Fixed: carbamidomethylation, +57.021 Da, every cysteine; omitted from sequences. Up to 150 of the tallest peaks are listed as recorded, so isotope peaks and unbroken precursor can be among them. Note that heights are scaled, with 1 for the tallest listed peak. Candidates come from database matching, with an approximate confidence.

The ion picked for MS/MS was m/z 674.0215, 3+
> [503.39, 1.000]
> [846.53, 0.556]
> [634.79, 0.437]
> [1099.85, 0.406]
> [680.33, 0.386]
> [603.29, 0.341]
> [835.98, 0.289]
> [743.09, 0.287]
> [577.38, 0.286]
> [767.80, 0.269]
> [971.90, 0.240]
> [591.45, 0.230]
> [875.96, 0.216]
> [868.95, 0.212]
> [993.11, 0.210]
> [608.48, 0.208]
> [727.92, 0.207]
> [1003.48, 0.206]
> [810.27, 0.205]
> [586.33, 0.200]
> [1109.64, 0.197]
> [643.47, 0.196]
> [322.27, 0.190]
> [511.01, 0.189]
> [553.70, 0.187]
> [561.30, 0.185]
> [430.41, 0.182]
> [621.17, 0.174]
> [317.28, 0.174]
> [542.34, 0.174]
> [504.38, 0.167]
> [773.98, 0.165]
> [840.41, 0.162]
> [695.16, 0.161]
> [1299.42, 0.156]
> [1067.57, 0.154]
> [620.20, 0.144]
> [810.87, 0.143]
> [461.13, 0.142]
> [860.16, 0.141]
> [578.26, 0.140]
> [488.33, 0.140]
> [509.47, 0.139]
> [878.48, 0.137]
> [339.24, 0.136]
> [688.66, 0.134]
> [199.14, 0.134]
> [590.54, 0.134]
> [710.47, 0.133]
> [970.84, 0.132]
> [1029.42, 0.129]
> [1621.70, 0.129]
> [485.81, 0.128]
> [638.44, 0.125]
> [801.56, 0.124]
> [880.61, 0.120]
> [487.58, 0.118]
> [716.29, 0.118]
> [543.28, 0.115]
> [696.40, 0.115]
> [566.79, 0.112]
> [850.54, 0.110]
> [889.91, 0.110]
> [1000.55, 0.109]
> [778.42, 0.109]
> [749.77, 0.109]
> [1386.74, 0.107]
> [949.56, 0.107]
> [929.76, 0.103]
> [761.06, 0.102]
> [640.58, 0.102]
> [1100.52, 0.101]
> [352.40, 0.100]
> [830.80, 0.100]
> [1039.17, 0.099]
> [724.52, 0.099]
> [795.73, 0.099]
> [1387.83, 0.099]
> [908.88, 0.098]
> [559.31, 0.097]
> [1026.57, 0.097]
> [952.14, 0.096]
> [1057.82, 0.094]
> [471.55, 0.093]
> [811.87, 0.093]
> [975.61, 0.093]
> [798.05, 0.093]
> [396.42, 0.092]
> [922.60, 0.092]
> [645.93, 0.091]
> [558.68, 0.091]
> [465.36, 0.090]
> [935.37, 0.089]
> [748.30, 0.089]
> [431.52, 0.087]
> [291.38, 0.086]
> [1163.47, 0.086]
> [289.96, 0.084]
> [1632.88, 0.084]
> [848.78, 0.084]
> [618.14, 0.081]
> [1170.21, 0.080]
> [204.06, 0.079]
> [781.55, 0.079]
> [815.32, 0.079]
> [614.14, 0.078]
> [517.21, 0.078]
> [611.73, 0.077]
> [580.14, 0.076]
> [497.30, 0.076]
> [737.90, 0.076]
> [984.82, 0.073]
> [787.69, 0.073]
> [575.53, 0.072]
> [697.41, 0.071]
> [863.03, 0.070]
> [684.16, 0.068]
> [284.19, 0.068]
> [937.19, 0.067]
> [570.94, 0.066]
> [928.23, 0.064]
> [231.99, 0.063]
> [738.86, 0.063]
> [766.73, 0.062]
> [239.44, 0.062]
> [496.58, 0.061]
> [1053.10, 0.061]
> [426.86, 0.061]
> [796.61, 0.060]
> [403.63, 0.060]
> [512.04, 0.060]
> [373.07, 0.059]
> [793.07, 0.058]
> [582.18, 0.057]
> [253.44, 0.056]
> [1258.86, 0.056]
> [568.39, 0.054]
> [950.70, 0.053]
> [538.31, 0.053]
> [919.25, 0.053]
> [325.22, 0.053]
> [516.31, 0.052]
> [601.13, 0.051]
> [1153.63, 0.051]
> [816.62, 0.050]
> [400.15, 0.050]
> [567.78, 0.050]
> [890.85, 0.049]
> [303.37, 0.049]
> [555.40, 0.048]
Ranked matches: {"ALVFGGELAAAVAEMSGELGK": "high, 99%"}
Modifications: none
Molecular formula: C89H146N22O29S
Theoretical neutral mass: 2019.0347 Da
Cleavages seen: 10 of 20
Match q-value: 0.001
Species: Bos taurus
Neutral mass: 2019.043 Da
Residues the ladder does not order: A1-V3, G6-A10, E14-S16, G17-E18, G20-K21
Fragment assignments:
ion	m/z
y(2)	204.06
b(3)	284.19
y(3)	317.28
b(10) 2+	465.36
b(5)	488.33
y(5)	503.39
y(5) M+1	504.38
y(10) 2+	511.01
y(17) 2+	795.73
b(9)-H2O	840.41
y(8)	850.54
y(18) 2+	868.95
b(19) 2+	908.88
b(11)	1000.55
b(12)	1099.85

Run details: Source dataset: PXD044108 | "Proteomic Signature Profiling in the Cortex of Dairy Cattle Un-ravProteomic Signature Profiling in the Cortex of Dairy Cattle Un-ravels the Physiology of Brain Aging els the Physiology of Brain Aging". Species: Bos taurus. Sample details: material: brain cortex; health: healthy; treatment: adult (7-12 years). Digest: trypsin. The measurements used LTQ Orbitrap as the mass spectrometer and CID for fragmentation. Low-resolution MS/MS; allow 0.5 m/z on fragment masses.